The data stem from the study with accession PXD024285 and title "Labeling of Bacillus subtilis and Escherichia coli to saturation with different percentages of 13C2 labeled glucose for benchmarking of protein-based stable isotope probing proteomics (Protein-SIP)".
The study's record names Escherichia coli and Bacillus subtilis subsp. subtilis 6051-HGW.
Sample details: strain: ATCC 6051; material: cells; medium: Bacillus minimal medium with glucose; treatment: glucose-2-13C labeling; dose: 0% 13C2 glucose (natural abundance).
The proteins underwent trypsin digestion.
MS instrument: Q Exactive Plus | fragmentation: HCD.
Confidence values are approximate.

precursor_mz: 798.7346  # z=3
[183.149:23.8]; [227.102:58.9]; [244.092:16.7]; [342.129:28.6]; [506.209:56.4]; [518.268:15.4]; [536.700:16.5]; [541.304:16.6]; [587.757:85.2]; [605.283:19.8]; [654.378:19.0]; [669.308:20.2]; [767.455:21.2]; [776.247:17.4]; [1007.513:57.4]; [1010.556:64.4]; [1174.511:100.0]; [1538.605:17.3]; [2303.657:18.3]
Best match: ALVQEILNEPIPEDIDVKDED
Assignment confidence: 0.90
Alternative assignments: none in contention
Mods: none
Calculated mass: 2393.1850 Da
Share of listed intensity explained: 75%
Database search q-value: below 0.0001
Protein match: Uncharacterized protein YoeD (yoeD, O34555)
Location: 56-76
Organism: Bacillus subtilis
Neutral mass: 2393.182 Da
Order taken from the database: A1-E5, N8-E9, P10-I11, P12-D16, K18-D21
Assignments:
m/z 1174.51: y10
m/z 587.76: y10^2
m/z 1010.56: b9
m/z 227.10: int. EP
m/z 506.21: y4
m/z 342.13: int. PED
m/z 767.46: b7
m/z 669.31: int. PEDIDV
m/z 605.28: y5
m/z 654.38: b6
m/z 244.09: int. NE
m/z 541.30: b5